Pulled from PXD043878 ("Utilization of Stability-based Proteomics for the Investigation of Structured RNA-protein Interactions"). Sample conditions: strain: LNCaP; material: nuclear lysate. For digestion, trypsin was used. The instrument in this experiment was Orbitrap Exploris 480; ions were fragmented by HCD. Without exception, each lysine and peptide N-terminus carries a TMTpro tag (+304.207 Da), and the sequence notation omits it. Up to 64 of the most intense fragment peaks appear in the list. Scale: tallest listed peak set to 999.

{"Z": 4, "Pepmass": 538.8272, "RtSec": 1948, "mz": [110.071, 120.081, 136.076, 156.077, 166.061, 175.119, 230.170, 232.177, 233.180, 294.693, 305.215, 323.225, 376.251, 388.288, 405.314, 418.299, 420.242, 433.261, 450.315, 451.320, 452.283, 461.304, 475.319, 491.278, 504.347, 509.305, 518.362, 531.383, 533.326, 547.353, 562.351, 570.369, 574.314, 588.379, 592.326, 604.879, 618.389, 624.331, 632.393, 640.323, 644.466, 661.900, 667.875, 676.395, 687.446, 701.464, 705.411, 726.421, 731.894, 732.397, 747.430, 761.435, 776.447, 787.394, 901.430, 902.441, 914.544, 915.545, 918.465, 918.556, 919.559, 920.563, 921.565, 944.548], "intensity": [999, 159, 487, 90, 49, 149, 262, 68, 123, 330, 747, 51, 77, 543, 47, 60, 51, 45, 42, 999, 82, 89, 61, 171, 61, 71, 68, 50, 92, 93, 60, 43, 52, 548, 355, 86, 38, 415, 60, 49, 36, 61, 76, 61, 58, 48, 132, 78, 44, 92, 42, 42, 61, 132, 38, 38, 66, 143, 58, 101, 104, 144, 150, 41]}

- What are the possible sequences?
  ADTIAKNELHK, very high

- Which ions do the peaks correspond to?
  Imm-H at 110.071, y2++ at 294.693, whole tag at 305.215, b1 at 376.251, y1 at 451.320, b2 at 491.278, AK internal at 504.347, KN internal at 547.353, y2-H2O at 570.369, b3-H2O at 574.314, y2 at 588.379, b3 at 592.326, b6++ at 604.879, AKN internal at 618.389, b7++ at 661.900, KNE internal at 676.395, y3 at 701.464, b4 at 705.411, b8++ at 726.421, AKNE internal at 747.430, b5 at 776.447, y5 at 944.548